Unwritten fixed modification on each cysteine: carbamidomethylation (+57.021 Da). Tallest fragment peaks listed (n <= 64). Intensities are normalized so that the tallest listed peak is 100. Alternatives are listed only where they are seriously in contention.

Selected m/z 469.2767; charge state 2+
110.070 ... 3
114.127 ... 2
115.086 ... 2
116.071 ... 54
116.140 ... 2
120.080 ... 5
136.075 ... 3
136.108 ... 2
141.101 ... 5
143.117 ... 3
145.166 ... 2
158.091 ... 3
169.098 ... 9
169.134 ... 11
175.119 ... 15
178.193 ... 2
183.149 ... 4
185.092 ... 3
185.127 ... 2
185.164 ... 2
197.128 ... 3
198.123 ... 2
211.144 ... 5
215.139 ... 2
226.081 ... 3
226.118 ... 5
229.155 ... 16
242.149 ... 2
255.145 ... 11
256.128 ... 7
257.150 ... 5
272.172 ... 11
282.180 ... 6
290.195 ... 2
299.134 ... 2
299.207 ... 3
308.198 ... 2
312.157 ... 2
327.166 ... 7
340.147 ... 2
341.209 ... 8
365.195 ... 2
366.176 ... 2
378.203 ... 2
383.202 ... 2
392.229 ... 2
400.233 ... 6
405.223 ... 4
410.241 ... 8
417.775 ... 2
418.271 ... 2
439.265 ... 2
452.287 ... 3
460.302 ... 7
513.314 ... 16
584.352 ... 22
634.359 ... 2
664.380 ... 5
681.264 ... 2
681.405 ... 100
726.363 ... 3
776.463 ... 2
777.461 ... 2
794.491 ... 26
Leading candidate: [+28.0313]-DLPAIQPR
Probability correct: 0.90
PTMs: dimethylation on the N-terminus; Elemental formula: C42H72N12O12; Monoisotopic mass: 936.5393 Da; Precursor mass error: -0.4 ppm; Explained intensity: 76%; From protein: Pyridoxal phosphate homeostasis protein (Plpbp, Q9Z2Y8); Location: 34-41; Precursor neutral mass: 936.539 Da; Order taken from the database: none
Peak identities: 116.071 is a1+ | 141.101 is PA-CO internal | 158.091 is y1-NH3+ | 169.098 is PA internal | 175.119 is y1+ | 183.149 is LP-CO internal | 185.127 is AI internal | 198.123 is QP-CO internal | 211.144 is LP internal | 226.118 is QP internal | 229.155 is a2+ | 242.149 is IQ internal | 255.145 is y2-NH3+ | 257.150 is b2+ | 272.172 is y2+ | 282.180 is LPA internal | 341.209 is y6++ | 383.202 is y3-NH3+ | 400.233 is y3+ | 410.241 is PAIQ internal | 513.314 is y4+ | 584.352 is y5+ | 664.380 is y6-NH3+ | 681.405 is y6+ | 777.461 is y7-NH3+ | 794.491 is y7+

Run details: This one is from Mus musculus. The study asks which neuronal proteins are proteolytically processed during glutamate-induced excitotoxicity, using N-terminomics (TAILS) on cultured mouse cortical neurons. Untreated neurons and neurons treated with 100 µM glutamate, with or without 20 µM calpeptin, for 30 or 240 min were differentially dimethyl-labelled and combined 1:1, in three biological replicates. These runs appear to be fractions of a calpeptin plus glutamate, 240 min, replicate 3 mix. The sample: strain: C57BL/6; material: primary cortical neurons (embryonic, 7 days in vitro); medium: neurobasal medium with B27; extract: N-terminal peptide enrichment (TAILS); fraction: fraction 1. The protease used was trypsin. MS instrument: LTQ Orbitrap | fragmentation: HCD.